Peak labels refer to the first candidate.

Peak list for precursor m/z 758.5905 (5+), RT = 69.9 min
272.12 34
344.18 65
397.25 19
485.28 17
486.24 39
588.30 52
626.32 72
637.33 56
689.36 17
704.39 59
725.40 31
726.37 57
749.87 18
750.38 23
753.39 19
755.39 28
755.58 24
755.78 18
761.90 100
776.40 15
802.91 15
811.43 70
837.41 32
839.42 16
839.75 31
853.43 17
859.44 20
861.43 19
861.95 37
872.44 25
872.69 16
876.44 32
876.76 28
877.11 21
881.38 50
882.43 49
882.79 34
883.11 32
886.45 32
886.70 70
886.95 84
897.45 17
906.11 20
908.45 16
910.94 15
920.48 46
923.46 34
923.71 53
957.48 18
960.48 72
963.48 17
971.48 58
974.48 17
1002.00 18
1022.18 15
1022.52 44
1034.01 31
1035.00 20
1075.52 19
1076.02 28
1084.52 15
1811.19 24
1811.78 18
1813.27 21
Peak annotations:
y3 397.25
y6 626.32
y13++ 704.39
y7 725.40
y21+++ 753.39
y14++ 761.90
y15-NH3++ 802.91
y15++ 811.43
y16-NH3++ 853.43
y16++ 861.95
y24+++ 897.45
b18++ 960.48
b28+++ 1022.18
b19++ 1034.01
b20-H2O++ 1075.52
b20-NH3++ 1076.02
b20++ 1084.52
Top hit: VFGPGIEGKDVFREATTDFTVDSRPLTQVGGDHIK
Certainty: 0.90
Mods: none; Molecular formula: C168H262N46O54; Calculated monoisotopic mass: 3787.9170 Da; Error: -0.2 ppm; Explained intensity: 30%; Bonds covered: 10 of 34; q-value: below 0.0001; Organism: Homo sapiens; Precursor neutral mass: 3787.916 Da; Order not shown by the fragments: V1-V11, F12-E14, A15-D18, S23-Q28, G30-D32, H33-K35

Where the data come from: The sample was obtained from Homo sapiens. Experimental condition: strain: HEK293; material: cell lysate; extract: GFP-Trap affinity pull-down. For digestion, trypsin was used. Fragment spectra were generated by HCD and measured on Q Exactive HF-X.